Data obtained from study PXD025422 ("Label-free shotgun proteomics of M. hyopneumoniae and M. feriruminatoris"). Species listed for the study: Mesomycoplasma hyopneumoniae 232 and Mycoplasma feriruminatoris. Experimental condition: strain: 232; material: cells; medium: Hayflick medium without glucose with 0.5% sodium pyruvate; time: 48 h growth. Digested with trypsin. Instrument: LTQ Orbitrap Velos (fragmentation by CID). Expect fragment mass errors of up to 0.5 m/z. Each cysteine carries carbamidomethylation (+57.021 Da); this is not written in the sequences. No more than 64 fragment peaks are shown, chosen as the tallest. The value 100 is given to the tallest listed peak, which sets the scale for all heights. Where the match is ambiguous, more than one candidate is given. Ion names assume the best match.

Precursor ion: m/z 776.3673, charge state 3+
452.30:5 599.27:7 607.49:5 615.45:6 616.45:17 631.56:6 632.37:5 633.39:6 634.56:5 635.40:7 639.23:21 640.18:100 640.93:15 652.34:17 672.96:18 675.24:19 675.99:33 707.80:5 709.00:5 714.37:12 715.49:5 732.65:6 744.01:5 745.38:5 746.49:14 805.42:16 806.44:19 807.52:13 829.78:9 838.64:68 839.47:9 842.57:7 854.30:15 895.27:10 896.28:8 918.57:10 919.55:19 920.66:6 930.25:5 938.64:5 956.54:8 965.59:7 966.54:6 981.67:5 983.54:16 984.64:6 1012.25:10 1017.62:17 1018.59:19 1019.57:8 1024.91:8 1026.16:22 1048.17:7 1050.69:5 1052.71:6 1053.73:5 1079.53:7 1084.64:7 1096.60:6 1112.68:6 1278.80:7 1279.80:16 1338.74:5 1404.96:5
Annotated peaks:
| m/z | ion |
|---|---|
| 452.30 | y4 |
| 599.27 | y5 |
| 616.45 | y10^2+ |
| 635.40 | b5-NH3 |
| 652.34 | b5 |
| 672.96 | y11^2+ |
| 714.37 | y6 |
| 715.49 | y6 isotope |
| 746.49 | y12^2+ |
| 838.64 | y14^2+ |
| 842.57 | y7 |
| 895.27 | y15^2+ |
| 956.54 | y8 |
| 983.54 | b8 |
| 984.64 | b8 isotope |
| 1012.25 | b16^2+ |
| 1026.16 | y17^2+ |
| 1084.64 | y9 |
| 1096.60 | b9 |
Peptide candidates: {"IYFNNPSFLM[+15.9949]QNQDFFASK": 0.99}
Molecular formula: C108H151N25O31S
Theoretical neutral mass: 2326.0729 Da
Precursor mass error: +3.1 ppm
Explained intensity: 34%
Cleavages seen: 13 of 18
Protein's organism: Mesomycoplasma hyopneumoniae
Precursor neutral mass: 2326.080 Da
Residues the ladder does not order: I1-Y2, F3-N4, P6-S7, A17-K19